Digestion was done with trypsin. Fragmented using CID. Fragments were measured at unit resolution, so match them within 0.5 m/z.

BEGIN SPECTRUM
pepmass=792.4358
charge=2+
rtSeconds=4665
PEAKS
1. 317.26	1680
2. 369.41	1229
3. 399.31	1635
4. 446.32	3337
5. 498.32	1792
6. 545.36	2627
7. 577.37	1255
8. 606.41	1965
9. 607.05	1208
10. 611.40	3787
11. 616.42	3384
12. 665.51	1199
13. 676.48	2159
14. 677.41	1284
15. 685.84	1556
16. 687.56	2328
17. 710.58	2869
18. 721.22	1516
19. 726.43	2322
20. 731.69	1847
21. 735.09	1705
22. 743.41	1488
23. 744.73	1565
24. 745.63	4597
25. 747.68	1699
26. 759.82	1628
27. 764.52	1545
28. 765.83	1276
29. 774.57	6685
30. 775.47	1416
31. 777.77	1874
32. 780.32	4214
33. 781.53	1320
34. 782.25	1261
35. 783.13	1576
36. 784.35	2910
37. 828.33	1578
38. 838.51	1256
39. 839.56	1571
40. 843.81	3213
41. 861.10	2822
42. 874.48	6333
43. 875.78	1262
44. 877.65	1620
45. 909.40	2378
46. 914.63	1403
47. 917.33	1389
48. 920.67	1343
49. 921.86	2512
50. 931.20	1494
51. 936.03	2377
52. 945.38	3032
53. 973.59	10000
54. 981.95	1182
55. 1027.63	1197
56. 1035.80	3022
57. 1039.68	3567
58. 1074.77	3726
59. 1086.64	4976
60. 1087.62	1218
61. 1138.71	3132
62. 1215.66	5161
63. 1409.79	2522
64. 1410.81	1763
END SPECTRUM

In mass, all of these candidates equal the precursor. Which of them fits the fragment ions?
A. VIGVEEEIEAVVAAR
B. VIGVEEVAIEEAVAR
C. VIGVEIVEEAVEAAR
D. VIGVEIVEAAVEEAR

Answer: C
b and y ion matches: 7 for A, 8 for B, 17 for C and 12 for D.

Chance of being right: 0.99
Marked peaks: [(317.26, "y3"), (446.32, "y4"), (545.36, "y5"), (616.42, "y6"), (745.63, "y7"), (874.48, "y8"), (973.59, "y9"), (1086.64, "y10"), (1215.66, "y11"), (369.41, "b4"), (498.32, "b5"), (611.40, "b6"), (710.58, "b7"), (839.56, "b8"), (1039.68, "b10"), (1138.71, "b11"), (1409.79, "b14"), (1087.62, "y10 13C"), (1410.81, "b14 13C")]